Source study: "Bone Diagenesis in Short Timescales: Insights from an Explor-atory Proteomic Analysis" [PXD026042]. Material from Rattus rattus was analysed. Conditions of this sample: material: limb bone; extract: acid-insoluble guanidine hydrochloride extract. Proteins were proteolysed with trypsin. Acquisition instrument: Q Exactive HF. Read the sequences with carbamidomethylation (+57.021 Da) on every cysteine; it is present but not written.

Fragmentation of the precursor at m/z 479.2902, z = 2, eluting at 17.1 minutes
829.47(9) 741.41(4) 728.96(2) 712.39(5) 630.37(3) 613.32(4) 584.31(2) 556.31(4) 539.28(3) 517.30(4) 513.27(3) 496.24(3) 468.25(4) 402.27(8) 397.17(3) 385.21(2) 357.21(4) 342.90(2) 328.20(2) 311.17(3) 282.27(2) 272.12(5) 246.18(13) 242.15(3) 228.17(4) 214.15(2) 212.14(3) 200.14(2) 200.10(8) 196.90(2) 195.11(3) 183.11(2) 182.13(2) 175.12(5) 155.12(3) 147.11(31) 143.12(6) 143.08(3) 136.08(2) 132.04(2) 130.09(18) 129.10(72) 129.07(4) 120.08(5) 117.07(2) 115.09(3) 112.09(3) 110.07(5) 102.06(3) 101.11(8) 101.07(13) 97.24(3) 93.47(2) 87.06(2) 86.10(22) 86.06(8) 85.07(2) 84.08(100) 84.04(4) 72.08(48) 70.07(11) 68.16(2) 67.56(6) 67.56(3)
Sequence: KAQLN(+0.98)GVVK, 0.99
Modifications: deamidation on N5 | Backbone bonds with an ion: 8 of 8 | Order not fixed by the main ion series: none
Interpreted peaks: 72.08: V immonium | 84.04: Q-NH3 immonium | 84.08: K-NH3 immonium | 86.10: L/I immonium | 101.07: Q immonium | 101.11: a1+ | 129.10: y1-H2O+ | 130.09: y1-NH3+ | 147.11: y1+ | 182.13: b2-H2O+ | 183.11: b2-NH3+ | 200.14: b2+ | 212.14: b4-H2O++ | 228.17: y2-H2O+ | 246.18: y2+ | 272.12: int N(+0.98)GV | 311.17: b3-NH3+ | 328.20: b3+ | 385.21: int LN(+0.98)GV | 402.27: y4+ | 517.30: y5+ | 539.28: b5-NH3+ | 556.31: b5+ | 613.32: b6+ | 630.37: y6+ | 712.39: b7+ | 741.41: y7-NH3+ | 829.47: y8+